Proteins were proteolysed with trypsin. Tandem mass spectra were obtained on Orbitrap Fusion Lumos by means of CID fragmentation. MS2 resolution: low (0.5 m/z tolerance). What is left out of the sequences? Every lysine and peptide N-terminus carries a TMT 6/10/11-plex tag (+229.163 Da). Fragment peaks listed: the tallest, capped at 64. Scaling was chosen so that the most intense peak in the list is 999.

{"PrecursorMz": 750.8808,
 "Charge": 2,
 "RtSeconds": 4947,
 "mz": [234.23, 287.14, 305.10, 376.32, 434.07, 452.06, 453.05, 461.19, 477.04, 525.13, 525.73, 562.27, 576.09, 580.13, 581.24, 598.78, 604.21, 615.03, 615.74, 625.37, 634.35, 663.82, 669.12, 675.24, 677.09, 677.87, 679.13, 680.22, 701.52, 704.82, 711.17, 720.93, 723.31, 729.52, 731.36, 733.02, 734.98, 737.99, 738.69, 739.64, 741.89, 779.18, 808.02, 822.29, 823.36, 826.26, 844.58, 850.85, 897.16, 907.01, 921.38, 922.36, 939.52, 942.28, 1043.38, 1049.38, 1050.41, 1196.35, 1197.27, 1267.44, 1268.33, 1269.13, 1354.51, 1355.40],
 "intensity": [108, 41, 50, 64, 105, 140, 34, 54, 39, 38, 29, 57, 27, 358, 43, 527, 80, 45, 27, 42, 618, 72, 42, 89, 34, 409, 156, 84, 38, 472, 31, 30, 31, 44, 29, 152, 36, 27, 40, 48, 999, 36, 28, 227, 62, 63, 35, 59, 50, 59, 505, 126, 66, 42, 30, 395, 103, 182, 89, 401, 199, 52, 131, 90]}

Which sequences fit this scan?
STGEAFVQFASQ
Certainty: confident, 99%

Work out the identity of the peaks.
ion	m/z
y3	305.10
y4-H2O	434.07
y4	452.06
y4 iso1	453.05
a4	576.09
y5	580.13
y5 iso1	581.24
b4	604.21
b5	675.24
y6	679.13
y6 iso1	680.22
precursor-H2O^2	741.89
b6	822.29
b6 iso1	823.36
y7	826.26
b7	921.38
b7 iso1	922.36
b8	1049.38
b8 iso1	1050.41
b9	1196.35
b9 iso1	1197.27
b10	1267.44
b10 iso1	1268.33
b11	1354.51
b11 iso1	1355.40

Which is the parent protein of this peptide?
Heterogeneous nuclear ribonucleoprotein H (HNRNPH1, P31943), residues 151 to 162 (shared; other genes: 1).